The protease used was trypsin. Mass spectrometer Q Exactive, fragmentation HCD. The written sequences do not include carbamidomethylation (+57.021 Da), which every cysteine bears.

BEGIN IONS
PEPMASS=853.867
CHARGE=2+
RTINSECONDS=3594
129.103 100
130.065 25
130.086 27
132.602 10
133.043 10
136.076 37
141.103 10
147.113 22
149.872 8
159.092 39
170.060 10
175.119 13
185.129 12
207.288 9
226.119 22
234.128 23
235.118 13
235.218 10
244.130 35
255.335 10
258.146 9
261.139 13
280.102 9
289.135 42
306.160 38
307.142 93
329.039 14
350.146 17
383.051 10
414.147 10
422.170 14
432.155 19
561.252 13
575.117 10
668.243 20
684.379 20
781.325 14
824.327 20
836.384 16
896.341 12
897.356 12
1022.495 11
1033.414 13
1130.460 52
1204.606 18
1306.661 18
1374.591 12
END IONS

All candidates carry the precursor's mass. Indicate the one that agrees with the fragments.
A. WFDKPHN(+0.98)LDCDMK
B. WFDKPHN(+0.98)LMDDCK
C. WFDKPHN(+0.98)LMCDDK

Final answer: B, WFDKPHN(+0.98)LMDDCK.

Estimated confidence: high, 98%
Peak assignments:
y1-H2O 129.103
y1-NH3 130.086
immonium C(cam) 133.043
y1 147.113
immonium W 159.092
y2-H2O 289.135
a2 306.160
y2 307.142
PHN(+0.98) internal 350.146
y3 422.170
y5 668.243
y6 781.325
y7 896.341
y8 1033.414
y9 1130.460